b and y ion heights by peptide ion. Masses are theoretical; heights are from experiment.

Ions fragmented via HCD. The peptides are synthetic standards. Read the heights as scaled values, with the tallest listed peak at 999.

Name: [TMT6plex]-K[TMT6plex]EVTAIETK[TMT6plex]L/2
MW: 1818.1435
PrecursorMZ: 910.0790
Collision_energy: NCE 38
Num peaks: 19
489.360 656 y(2)
550.858 140 b(6)^2+
587.428 687 b(1)
590.407 890 y(3)
615.379 265 b(7)^2+
716.471 843 b(2)
719.450 531 y(4)
815.539 546 b(3)
832.534 640 y(5)
844.532 999 b(9)^2+
903.571 359 y(6)
916.587 406 b(4)
987.624 749 b(5)
1004.619 421 y(7)
1100.708 421 b(6)
1103.687 297 y(8)
1229.751 500 b(7)
1232.730 265 y(9)
1330.798 125 b(8)

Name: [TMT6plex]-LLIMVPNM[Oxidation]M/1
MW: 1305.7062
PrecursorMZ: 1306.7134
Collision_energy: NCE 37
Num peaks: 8
297.094 40 y(2)
343.254 340 b(1)
411.137 10 y(3)
456.338 739 b(2)
508.189 50 y(4)
569.422 999 b(3)
700.463 889 b(4)
799.531 200 b(5)

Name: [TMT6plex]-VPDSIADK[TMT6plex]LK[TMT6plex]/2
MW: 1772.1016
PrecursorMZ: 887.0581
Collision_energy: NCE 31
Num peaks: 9
329.239 999 b(1)
376.276 182 y(1)
541.318 363 b(3)
616.903 182 y(7)^2+
722.942 726 y(9)^2+
846.618 363 y(3)
927.498 272 b(7)
1232.798 363 y(7)
1444.878 908 y(9)

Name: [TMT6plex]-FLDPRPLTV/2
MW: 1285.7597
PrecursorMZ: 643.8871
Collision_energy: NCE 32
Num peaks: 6
377.239 30 b(1)
429.271 20 y(4)
429.755 10 b(5)^2+
490.323 20 b(2)
605.350 999 b(3)
682.425 889 y(6)

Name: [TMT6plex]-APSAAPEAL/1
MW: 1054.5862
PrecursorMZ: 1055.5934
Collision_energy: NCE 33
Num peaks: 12
203.139 10 y(2)
301.207 539 b(1)
398.260 40 b(2)
429.234 370 y(4)
485.292 150 b(3)
500.271 50 y(5)
556.329 659 b(4)
627.366 999 b(5)
724.419 20 b(6)
755.393 190 y(8)
853.462 150 b(7)
924.499 110 b(8)

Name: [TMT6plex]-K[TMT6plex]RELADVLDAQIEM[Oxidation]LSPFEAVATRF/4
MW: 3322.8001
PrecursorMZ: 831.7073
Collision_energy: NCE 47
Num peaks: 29
322.187 30 y(2)
372.268 30 b(2)^2+
391.245 140 b(6)^3+
423.235 30 y(3)
424.268 40 b(7)^3+
436.790 50 b(3)^2+
493.332 30 b(4)^2+
494.272 90 y(4)
500.305 260 b(9)^3+
523.984 60 b(10)^3+
528.850 40 b(5)^2+
586.364 949 b(6)^2+
593.341 40 y(5)
635.898 220 b(7)^2+
664.378 150 y(6)
692.440 150 b(8)^2+
749.953 999 b(9)^2+
785.472 250 b(10)^2+
793.420 100 y(7)
849.501 290 b(11)^2+
906.043 30 b(12)^2+
940.489 50 y(8)
970.565 30 b(13)^2+
1037.542 160 y(9)
1124.573 80 y(10)
1171.720 50 b(6)
1237.658 20 y(11)
1270.788 20 b(7)
1498.899 40 b(9)

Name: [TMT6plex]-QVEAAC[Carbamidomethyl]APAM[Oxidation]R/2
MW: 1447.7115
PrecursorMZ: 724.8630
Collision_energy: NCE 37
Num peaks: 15
175.119 500 y(1)
358.229 999 b(1)
457.297 390 b(2)
490.244 60 y(4)
561.281 30 y(5)
586.340 549 b(3)
657.377 350 b(4)
721.312 30 y(6)
728.414 400 b(5)
863.386 60 y(8)
888.445 480 b(6)
959.482 629 b(7)
992.429 40 y(9)
1091.497 100 y(10)
1127.572 160 b(9)

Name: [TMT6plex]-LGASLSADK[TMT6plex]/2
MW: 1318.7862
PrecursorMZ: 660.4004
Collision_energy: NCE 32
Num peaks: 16
343.254 430 b(1)
376.276 999 y(1)
400.276 190 b(2)
471.313 250 b(3)
491.303 140 y(2)
558.345 260 b(4)
562.340 140 y(3)
649.372 340 y(4)
671.429 210 b(5)
758.461 150 b(6)
762.456 140 y(5)
829.498 90 b(7)
849.488 250 y(6)
920.525 110 y(7)
944.525 639 b(8)
977.547 500 y(8)

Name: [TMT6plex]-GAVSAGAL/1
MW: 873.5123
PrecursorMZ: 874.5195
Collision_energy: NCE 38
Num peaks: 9
132.102 10 y(1)
203.139 10 y(2)
287.192 260 b(1)
358.229 999 b(2)
457.297 569 b(3)
544.329 500 b(4)
615.366 180 b(5)
672.388 240 b(6)
743.425 80 b(7)

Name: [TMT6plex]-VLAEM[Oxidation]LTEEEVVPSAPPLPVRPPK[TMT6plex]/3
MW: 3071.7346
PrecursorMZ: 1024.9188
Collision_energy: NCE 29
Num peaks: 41
329.239 130 b(1)
363.745 20 y(4)^2+
376.276 40 y(1)
442.323 120 b(2)
461.805 40 y(6)^2+
473.328 10 y(2)
513.360 100 b(3)
570.381 60 y(3)
615.400 659 y(9)^2+
642.402 140 b(4)
650.919 100 y(10)^2+
694.435 20 y(11)^2+
726.482 20 y(4)
742.961 909 y(12)^2+
789.438 160 b(5)
792.495 170 y(13)^2+
842.030 50 y(14)^2+
902.522 230 b(6)
906.551 40 y(15)^2+
922.604 80 y(6)
971.072 50 y(16)^2+
1003.570 969 b(7)
1035.594 30 y(17)^2+
1086.117 50 y(18)^2+
1132.612 100 b(8)
1132.740 100 y(8)
1142.659 20 y(19)^2+
1216.177 10 y(20)^2+
1229.793 729 y(9)
1252.188 10 b(21)^2+
1261.655 90 b(9)
1280.698 20 y(21)^2+
1300.830 60 y(10)
1372.759 20 y(23)^2+
1387.862 80 y(11)
1390.697 210 b(10)
1484.915 999 y(12)
1489.766 170 b(11)
1583.984 110 y(13)
1588.834 190 b(12)
1812.094 10 y(15)

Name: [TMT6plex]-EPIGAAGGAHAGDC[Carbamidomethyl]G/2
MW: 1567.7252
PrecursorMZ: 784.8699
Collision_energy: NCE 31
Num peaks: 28
236.070 100 y(2)
351.097 30 y(3)
359.213 739 b(1)
408.118 20 y(4)
456.266 40 b(2)
479.155 150 y(5)
545.796 999 b(10)^2+
569.350 100 b(3)
581.314 529 b(11)^2+
605.767 20 y(14)^2+
609.825 220 b(12)^2+
616.214 260 y(6)
626.371 50 b(4)
667.339 579 b(13)^2+
687.252 40 y(7)
697.408 100 b(5)
744.273 30 y(8)
747.354 130 b(14)^2+
768.445 90 b(6)
801.294 60 y(9)
825.467 40 b(7)
872.332 40 y(10)
882.488 90 b(8)
943.369 10 y(11)
953.525 360 b(9)
1000.390 50 y(12)
1090.584 70 b(10)
1210.527 140 y(14)

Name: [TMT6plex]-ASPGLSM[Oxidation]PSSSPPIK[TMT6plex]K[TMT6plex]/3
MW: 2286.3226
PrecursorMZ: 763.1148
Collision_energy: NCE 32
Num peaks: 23
301.207 90 b(1)
367.270 20 y(2)^2+
376.276 180 y(1)
388.239 120 b(2)
472.339 20 y(4)^2+
520.865 420 y(5)^2+
542.314 40 b(4)
564.381 70 y(6)^2+
607.897 50 y(7)^2+
655.398 120 b(5)
699.940 190 y(9)^2+
733.534 30 y(2)
742.430 999 b(6)
816.973 20 y(11)^2+
889.465 120 b(7)
943.670 80 y(4)
950.553 60 y(14)^2+
1040.723 200 y(5)
1127.755 40 y(6)
1214.787 30 y(7)
1247.614 30 b(11)
1301.819 30 y(8)
1398.872 30 y(9)